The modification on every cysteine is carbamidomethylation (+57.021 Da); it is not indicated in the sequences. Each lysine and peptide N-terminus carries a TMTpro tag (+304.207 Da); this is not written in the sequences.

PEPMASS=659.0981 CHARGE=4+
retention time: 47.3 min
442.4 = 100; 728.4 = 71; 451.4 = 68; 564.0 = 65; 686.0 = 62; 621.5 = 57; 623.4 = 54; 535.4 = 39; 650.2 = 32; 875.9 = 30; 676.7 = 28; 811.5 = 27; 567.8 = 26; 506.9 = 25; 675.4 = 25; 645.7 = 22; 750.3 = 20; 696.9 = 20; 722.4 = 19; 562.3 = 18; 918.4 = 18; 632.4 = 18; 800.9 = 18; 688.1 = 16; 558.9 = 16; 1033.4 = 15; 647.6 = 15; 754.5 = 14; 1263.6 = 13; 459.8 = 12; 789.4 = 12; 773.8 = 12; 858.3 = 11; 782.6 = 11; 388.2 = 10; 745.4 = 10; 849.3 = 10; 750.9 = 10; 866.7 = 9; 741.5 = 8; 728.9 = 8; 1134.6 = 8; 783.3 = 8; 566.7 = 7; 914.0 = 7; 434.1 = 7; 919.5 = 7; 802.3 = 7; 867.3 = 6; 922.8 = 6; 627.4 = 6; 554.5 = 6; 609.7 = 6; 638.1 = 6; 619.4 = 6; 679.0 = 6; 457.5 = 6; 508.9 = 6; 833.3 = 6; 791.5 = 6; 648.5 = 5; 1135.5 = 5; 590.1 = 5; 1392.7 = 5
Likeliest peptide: EQINEDTEEDGGEKK
Posterior probability: 0.99
Next best: none
PTMs: only the fixed ones
Chemical formula: C92[13C]21H184N22[15N]6O42
Calculated mass: 2632.3650 Da
Explained intensity: 72%
Bonds covered: 14 of 14
Observed mass: 2632.363 Da
Residues whose order the peaks leave open: none
Assignments:
- 434.1: b1
- 442.4: y2++
- 451.4: y1
- 459.8: b5++
- 506.9: y3++
- 535.4: y4++
- 558.9: b7-H2O++
- 562.3: b2
- 564.0: y5++
- 567.8: b7++
- 621.5: y6++
- 623.4: b8-H2O++
- 632.4: b8++
- 675.4: b3
- 686.0: y7++
- 688.1: b9-H2O++
- 696.9: b9++
- 741.5: y8-H2O++
- 745.4: b10-H2O++
- 750.3: y8++
- 754.5: b10++
- 773.8: b11-H2O++
- 789.4: b4
- 800.9: y9++
- 802.3: b12-H2O++
- 811.5: b12++
- 858.3: y10++
- 875.9: b13++
- 914.0: y11-H2O++
- 918.4: b5
- 919.5: b5 M+1
- 922.8: y11++
- 1033.4: b6
- 1134.6: b7
- 1135.5: b7 M+1
- 1263.6: b8
- 1392.7: b9

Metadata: The analysed material came from Mus musculus. The digest was prepared with trypsin. Spectra from Orbitrap Eclipse, fragmentation method CID. The fragment scans are low resolution (about ±0.5 m/z).